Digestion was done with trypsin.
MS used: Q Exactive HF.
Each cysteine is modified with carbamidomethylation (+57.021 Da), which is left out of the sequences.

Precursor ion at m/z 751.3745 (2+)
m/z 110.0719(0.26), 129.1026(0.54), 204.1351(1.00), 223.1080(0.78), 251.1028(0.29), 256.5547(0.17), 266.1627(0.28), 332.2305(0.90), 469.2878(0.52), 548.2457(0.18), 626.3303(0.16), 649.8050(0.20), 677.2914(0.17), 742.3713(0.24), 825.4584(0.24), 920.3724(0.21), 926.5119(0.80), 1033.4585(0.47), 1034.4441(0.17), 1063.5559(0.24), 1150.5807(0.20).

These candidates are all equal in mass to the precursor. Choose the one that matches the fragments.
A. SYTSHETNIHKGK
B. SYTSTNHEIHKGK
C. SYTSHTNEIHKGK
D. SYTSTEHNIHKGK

The answer is SYTSHTNEIHKGK, option C. b and y ions matched in the spectrum: 11 for A, 10 for B, 13 for C and 10 for D.

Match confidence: almost certain, 99%
Peak annotations:
ion	m/z
imm. H	110.0719
y1-H2O	129.1026
y2	204.1351
a2	223.1080
b2	251.1028
internal-HK	266.1627
y3	332.2305
y4	469.2878
y11++	626.3303
b11++	649.8050
b6	677.2914
precursor-H2O++	742.3713
y7	825.4584
b8	920.3724
y8	926.5119
b9	1033.4585
y9	1063.5559
y10	1150.5807